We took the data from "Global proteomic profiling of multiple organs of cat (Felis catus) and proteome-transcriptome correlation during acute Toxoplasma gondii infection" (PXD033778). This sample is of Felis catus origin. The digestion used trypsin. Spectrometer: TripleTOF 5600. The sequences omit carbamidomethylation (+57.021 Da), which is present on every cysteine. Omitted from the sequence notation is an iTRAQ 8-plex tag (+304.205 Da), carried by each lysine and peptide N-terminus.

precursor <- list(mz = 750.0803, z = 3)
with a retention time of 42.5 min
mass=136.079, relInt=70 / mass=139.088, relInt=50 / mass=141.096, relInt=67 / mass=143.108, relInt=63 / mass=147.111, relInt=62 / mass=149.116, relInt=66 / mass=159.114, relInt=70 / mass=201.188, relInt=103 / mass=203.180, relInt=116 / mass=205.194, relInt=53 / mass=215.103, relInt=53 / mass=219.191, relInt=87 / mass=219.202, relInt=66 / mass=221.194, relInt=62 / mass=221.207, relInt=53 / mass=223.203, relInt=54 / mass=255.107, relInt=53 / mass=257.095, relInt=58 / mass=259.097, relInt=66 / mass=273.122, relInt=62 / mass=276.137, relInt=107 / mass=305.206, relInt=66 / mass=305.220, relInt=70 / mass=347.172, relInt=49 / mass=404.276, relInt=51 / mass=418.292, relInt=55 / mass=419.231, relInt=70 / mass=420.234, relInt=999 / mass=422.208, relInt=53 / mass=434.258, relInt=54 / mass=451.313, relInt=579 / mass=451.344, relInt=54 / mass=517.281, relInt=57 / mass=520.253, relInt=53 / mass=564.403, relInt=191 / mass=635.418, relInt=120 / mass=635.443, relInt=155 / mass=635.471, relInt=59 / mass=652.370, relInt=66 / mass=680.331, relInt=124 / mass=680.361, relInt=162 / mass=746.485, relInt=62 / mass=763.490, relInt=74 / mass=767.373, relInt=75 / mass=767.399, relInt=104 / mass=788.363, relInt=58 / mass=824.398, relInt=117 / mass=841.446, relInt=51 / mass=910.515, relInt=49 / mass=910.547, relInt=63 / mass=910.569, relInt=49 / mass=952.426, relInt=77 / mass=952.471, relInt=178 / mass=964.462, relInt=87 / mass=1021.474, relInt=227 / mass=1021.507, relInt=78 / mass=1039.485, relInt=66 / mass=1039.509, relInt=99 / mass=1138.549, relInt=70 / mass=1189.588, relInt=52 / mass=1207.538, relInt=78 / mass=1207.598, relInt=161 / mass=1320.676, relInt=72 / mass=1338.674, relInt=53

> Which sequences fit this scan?
DPYSGQSVSLFQALK, 99%

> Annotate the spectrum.
* 255.11 = internal SGQ-H2O
* 273.12 = internal SGQ
* 276.14 = internal FQ
* 347.17 = internal FQA
* 420.23 = b1
* 451.31 = y1
* 564.40 = y2
* 635.44 = y3
* 652.37 = a3
* 680.36 = b3
* 746.49 = y4-NH3
* 763.49 = y4
* 767.40 = b4
* 824.40 = b5
* 910.57 = y5
* 952.47 = b6
* 1021.47 = b7-H2O
* 1039.51 = b7
* 1138.55 = b8
* 1207.60 = b9-H2O
* 1320.68 = b10-H2O
* 1338.67 = b10

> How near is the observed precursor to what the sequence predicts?
The calculated m/z equals 750.0860; accordingly, the error equals -7.5 ppm.

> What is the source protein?
Plectin (PYGM, A0ABI7VTX6), residues 3493 to 3507.

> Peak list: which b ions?
b1, b3, b4, b5, b6, b7, b8 and b10.

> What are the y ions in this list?
y1, y2, y3, y4 and y5.